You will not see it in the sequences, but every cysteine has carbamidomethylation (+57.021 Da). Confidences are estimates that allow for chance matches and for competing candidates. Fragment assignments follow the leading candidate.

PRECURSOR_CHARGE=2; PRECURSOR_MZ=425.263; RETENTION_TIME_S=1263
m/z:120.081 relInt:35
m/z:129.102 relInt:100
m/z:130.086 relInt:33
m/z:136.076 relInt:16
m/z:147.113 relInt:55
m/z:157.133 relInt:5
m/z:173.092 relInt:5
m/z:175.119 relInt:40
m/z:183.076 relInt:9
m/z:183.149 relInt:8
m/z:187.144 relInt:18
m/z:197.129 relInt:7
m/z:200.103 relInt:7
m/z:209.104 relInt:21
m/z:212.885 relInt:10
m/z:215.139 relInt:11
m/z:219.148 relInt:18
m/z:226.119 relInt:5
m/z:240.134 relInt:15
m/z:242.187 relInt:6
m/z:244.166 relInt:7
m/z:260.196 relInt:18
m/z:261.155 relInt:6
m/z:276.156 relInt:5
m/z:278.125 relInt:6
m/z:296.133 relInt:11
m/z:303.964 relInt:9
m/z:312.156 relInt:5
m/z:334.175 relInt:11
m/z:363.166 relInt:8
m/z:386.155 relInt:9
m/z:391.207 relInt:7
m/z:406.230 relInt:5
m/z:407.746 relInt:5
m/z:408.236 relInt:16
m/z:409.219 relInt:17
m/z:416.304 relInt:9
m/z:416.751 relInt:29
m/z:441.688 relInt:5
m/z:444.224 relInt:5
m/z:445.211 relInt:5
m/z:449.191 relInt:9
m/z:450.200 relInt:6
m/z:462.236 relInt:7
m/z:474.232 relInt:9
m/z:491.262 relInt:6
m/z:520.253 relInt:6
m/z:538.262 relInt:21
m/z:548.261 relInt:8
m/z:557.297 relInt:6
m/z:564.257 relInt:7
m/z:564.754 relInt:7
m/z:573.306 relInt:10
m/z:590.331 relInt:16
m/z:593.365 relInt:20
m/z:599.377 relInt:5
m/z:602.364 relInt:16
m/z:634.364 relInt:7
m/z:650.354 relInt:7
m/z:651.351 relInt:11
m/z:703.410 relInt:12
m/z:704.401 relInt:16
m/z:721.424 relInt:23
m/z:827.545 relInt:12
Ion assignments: immonium F (120.081), y1-18 (129.102), y1-17 (130.086), y1 (147.113), b2-17 (240.134), y2-18 (242.187), y2 (260.196), int. SFV (334.175), int. QSF (363.166), precursor-17(2+) (416.751), int. QSFV (462.236), b4-17 (474.232), b4 (491.262), b5-17 (573.306), b5 (590.331), y5 (593.365), b6 (703.410), y6-17 (704.401), y6 (721.424)
Proposed sequence: KQSFVLK 99%
PTMs: none; Matched intensity: 49%; Protein match: Rho GDP-dissociation inhibitor 1 (ARHGDIA, P52565); Protein positions: 99-105; Order taken from the database: S3-F4

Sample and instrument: The sample derives from Homo sapiens. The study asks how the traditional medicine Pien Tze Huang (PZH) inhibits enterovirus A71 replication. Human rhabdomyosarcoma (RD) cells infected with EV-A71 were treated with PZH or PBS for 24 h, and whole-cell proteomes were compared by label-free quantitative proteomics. Proteolysis was carried out with trypsin. Acquisition: HCD on Q Exactive HF.